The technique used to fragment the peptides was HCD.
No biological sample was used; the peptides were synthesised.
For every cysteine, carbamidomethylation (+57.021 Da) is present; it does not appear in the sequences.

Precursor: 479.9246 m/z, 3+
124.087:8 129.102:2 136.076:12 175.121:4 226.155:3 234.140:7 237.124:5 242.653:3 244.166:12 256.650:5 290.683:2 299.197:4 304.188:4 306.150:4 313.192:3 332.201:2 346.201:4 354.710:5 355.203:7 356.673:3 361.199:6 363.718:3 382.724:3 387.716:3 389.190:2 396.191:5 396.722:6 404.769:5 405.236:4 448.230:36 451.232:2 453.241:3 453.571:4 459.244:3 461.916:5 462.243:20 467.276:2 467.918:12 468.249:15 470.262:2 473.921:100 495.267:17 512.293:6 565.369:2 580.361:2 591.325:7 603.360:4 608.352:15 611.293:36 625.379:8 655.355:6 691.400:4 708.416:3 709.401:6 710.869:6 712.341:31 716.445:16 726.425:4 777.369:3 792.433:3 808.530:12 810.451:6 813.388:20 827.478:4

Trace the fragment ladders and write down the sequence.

Neutral mass 1436.752 Da (precursor m/z 479.9246, 3+).

The y series is read from the C-terminus and starts from water plus a proton (19.018):
y1 175.121: +156.103 = R
y2 361.199: +186.078 = W
y3 448.230: +87.031 = S
y4 611.293: +163.063 = Y
y5 712.341: +101.048 = T
y6 813.388: +101.047 = T
End of the y ladder to MH+: 624.37 = an unresolved gap

Take a proton (1.007) as the start and read the b series from the N-terminus:
b? 512.293: +511.286 = an unresolved gap
b? 625.379: +113.086 = L/I
b? 726.425: +101.046 = T
b? 827.478: +101.053 = T

Combined: [gap 511.286]LTTYSWR. These steps give only the mass of each gap. L is written for L/I.

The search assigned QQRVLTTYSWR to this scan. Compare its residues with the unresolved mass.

511.286 = QQRV (calculated 511.287)
Its calculated mass is 1436.752 Da, and the precursor gives 1436.752.

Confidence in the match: very strong, 99%
What each peak is: y1 (175.121), y2 (361.199), y3 (448.230), y4 (611.293), y4^2 (306.150), y5 (712.341), y5^2 (356.673), y6 (813.388), y9^2 (591.325), y10^2 (655.355), b4 (512.293), b4^2 (256.650), b5 (625.379), b5^2 (313.192), b6 (726.425), b6^2 (363.718), b7 (827.478), b4-NH3 (495.267), b5-NH3 (608.352), b5-H2O^2 (304.188), b6-H2O (708.416), b6-NH3 (709.401), b6-H2O^2 (354.710), b6-NH3^2 (355.203), b7-NH3 (810.451), b7-H2O^2 (405.236), parent-H2O^3 (473.921), immonium Y (136.076)